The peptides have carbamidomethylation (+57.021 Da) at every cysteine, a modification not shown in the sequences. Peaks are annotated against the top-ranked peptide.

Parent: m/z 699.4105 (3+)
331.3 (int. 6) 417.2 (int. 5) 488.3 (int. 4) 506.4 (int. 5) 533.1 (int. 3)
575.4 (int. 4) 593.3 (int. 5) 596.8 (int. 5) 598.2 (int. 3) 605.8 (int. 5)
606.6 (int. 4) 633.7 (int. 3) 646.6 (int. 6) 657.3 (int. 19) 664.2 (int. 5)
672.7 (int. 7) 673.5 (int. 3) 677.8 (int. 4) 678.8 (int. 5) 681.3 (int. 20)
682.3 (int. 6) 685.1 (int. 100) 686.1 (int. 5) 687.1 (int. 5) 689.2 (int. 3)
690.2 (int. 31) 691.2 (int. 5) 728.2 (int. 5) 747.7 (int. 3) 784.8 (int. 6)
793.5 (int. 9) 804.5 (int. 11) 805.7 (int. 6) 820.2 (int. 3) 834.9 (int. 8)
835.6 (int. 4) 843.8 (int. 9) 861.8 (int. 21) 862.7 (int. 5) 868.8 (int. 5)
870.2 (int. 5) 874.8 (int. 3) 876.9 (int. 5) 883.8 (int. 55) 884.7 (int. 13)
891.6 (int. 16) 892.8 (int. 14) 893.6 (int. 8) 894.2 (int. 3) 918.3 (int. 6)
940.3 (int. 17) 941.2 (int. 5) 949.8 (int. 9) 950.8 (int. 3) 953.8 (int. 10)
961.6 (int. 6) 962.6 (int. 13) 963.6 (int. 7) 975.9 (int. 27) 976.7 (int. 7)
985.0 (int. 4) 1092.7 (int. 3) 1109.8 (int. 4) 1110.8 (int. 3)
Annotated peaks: 331.3 [y_3+ +LAK], 685.1 [y_13++], 843.8 [y_17++], 949.8 [y_19++ +IV], 657.3 [y_20+++ +A], 883.8 [b_18++], 940.3 [b_19++ +L], 975.9 [b_20++ +A]
Sequences that fit:
  [Delta:H(2)C(2)]-TAIVTGASRGIGRSIALDLAK [low]
Measured neutral mass: 2095.210 Da

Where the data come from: The sample derives from Bacillus subtilis subsp. subtilis str. 168. Experimental condition: strain: 168 trp+; material: cells (intracellular proteins); extract: Lys-C digest; method: LTQ Orbitrap Elite, CID. Fragmentation: CID. Expect fragment mass errors of up to 0.5 m/z.